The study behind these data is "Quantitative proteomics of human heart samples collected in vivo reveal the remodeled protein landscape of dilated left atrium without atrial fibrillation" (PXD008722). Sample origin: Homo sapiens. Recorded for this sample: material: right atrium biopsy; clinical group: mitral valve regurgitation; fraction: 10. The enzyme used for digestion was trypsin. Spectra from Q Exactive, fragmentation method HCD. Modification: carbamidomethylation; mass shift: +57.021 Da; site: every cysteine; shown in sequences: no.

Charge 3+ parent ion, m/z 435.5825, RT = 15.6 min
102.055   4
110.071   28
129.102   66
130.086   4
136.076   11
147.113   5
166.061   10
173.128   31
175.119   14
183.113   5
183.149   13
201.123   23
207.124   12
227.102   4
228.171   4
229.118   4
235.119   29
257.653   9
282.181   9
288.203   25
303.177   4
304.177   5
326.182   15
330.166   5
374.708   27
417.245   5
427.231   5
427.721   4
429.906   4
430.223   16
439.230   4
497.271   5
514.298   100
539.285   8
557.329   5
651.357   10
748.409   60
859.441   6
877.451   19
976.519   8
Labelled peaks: imm(E) (102.055) | imm(H) (110.071) | VT-CO internal (173.128) | y1 (175.119) | VT-H2O internal (183.113) | VT internal (201.123) | PH-CO internal (207.124) | EP internal (227.102) | b2 (228.171) | VE internal (229.118) | PH internal (235.119) | y4²⁺ (257.653) | y2 (288.203) | y5²⁺ (326.182) | TVE internal (330.166) | y6²⁺ (374.708) | y3 (417.245) | parent-NH3³⁺ (429.906) | y7-H2O²⁺ (430.223) | y7²⁺ (439.230) | y4-NH3 (497.271) | y4 (514.298) | y9²⁺ (539.285) | b5 (557.329) | y5 (651.357) | y6 (748.409) | y7-H2O (859.441) | y7 (877.451) | y8 (976.519)
Interpretation: KVTVEPHPELR, 99%
Theoretical neutral mass: 1303.7248 Da
Precursor error: +0.6 ppm
Cleavages seen: 9 of 10
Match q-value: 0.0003
Protein: Iron-sulfur cluster assembly factor IBA57, mitochondrial (IBA57, Q5T440)
Protein positions: 148-158
Protein's organism: Homo sapiens
Residues the ladder does not order: K1-V2